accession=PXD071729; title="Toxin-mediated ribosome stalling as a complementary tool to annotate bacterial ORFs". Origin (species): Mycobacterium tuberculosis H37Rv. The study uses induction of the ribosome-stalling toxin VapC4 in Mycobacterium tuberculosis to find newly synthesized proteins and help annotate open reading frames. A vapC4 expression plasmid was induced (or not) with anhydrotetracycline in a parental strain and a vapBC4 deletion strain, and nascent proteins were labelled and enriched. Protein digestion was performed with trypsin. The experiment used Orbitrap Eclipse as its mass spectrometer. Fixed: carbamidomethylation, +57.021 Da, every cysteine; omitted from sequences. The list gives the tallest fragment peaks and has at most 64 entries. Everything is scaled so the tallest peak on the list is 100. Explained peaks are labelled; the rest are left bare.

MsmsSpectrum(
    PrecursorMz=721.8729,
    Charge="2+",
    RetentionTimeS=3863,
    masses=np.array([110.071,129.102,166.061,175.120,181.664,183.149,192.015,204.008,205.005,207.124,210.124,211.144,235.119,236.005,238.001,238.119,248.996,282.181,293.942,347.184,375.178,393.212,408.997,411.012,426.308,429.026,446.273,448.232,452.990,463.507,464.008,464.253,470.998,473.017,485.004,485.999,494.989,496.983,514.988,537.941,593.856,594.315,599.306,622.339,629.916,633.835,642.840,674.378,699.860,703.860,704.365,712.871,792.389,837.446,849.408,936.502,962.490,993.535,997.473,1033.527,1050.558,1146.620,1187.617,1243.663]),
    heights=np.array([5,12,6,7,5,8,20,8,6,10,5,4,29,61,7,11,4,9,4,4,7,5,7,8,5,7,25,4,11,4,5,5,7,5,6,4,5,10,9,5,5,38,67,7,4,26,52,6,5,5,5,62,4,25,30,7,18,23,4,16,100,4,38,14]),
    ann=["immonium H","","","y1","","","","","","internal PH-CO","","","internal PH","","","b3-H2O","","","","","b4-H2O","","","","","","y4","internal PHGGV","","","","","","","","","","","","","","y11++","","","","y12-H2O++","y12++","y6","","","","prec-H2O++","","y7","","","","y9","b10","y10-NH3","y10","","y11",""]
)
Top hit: GTPHGGVYLDIASR
Assignment confidence: confident
Elemental formula: C63H99N19O20 | Precursor mass error: -0.1 ppm | Bonds covered: 8 of 13